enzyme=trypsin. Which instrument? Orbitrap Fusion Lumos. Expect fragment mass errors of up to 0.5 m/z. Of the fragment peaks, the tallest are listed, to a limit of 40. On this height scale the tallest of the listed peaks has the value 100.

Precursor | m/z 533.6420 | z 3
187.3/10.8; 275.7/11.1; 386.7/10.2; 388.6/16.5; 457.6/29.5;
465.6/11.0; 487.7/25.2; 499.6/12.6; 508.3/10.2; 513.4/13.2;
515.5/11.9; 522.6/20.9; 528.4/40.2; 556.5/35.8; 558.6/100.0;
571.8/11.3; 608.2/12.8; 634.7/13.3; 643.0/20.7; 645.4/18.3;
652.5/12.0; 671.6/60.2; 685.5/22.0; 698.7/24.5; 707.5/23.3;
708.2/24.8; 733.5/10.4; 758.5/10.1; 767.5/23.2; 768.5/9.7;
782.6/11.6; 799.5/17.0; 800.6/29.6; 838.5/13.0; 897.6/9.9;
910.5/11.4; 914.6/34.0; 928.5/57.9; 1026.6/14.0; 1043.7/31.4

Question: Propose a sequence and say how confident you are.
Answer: GKEAAVENEIAVLKK 99%

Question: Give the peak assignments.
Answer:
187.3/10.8 [unknown]; 275.7/11.1 [unknown]; 386.7/10.2 [unknown]; 388.6/16.5 [y3]; 457.6/29.5 [unknown];
465.6/11.0 [unknown]; 487.7/25.2 [y4]; 499.6/12.6 [unknown]; 508.3/10.2 [unknown]; 513.4/13.2 [unknown];
515.5/11.9 [unknown]; 522.6/20.9 [y9++]; 528.4/40.2 [unknown]; 556.5/35.8 [b6]; 558.6/100.0 [y5];
571.8/11.3 [y10++]; 608.2/12.8 [unknown]; 634.7/13.3 [unknown]; 643.0/20.7 [y12++]; 645.4/18.3 [unknown];
652.5/12.0 [unknown]; 671.6/60.2 [y6]; 685.5/22.0 [b7]; 698.7/24.5 [y13-H2O++]; 707.5/23.3 [y13++];
708.2/24.8 [unknown]; 733.5/10.4 [unknown]; 758.5/10.1 [unknown]; 767.5/23.2 [unknown]; 768.5/9.7 [unknown];
782.6/11.6 [unknown]; 799.5/17.0 [b8]; 800.6/29.6 [y7]; 838.5/13.0 [unknown]; 897.6/9.9 [unknown];
910.5/11.4 [unknown]; 914.6/34.0 [y8]; 928.5/57.9 [b9]; 1026.6/14.0 [unknown]; 1043.7/31.4 [y9]

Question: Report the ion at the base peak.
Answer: The peak at m/z 558.6 is the ion y5, which here means the last 5 residues (AVLKK), charge 1+.

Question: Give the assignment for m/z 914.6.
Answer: m/z 914.6 is assigned as y8, that is, the last 8 residues (NEIAVLKK), charge 1+.

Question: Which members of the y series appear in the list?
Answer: y3, y4, y5, y6, y7, y8, y9, y10, y12 and y13.

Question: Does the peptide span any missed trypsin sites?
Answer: 2 missed, following K2 and K14.